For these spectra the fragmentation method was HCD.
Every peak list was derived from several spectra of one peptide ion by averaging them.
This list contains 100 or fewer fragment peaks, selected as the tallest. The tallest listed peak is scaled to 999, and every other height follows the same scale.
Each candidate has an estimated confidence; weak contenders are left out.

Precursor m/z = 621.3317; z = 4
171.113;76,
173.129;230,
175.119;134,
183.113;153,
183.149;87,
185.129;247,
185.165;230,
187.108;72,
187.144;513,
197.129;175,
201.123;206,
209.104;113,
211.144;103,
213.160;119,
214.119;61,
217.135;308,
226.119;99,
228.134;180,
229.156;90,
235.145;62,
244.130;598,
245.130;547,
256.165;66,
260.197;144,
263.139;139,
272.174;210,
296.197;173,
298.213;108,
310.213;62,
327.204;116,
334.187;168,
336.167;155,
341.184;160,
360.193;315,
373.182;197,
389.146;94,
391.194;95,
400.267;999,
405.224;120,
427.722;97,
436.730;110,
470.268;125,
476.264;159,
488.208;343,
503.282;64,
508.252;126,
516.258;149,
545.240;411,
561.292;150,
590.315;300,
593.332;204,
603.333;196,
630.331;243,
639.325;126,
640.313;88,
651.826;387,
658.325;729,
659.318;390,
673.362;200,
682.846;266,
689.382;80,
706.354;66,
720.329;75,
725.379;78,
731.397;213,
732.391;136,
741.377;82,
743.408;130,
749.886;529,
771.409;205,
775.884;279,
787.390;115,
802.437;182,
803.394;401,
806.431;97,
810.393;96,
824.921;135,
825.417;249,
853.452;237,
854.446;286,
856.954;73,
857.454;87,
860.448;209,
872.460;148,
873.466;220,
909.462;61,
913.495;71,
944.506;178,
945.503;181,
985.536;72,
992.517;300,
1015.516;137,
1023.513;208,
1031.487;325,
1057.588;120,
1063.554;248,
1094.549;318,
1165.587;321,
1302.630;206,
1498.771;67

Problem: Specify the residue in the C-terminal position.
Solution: K, that is, lysine.

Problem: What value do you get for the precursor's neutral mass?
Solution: Subtract 1.00728 from the m/z and multiply the result by 4: 2481.298 Da.

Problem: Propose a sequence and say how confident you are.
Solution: RTDNGLLTIPVHAAYGNVSNEIK (confident, 99%)

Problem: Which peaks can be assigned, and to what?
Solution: 260.20 -> y2, 503.28 -> y4, 590.32 -> y5, 689.38 -> y6, 860.45 -> y8, 1023.51 -> y9, 1094.55 -> y10, 1165.59 -> y11, 651.83 -> y12^2+, 1498.77 -> y14, 749.89 -> y14^2+, 806.43 -> y15^2+, 856.95 -> y16^2+, 913.50 -> y17^2+, 373.18 -> b3, 741.38 -> y14-NH3^2+, 639.33 -> b6-H2O, 853.45 -> b8-H2O, 854.45 -> b8-NH3, 427.72 -> b8-NH3^2+, 310.21 -> IPV internal, 334.19 -> PVH internal, 405.22 -> PVHA internal, 476.26 -> PVHAA internal, 857.45 -> y16^2+ isotope

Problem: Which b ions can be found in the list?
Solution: b3.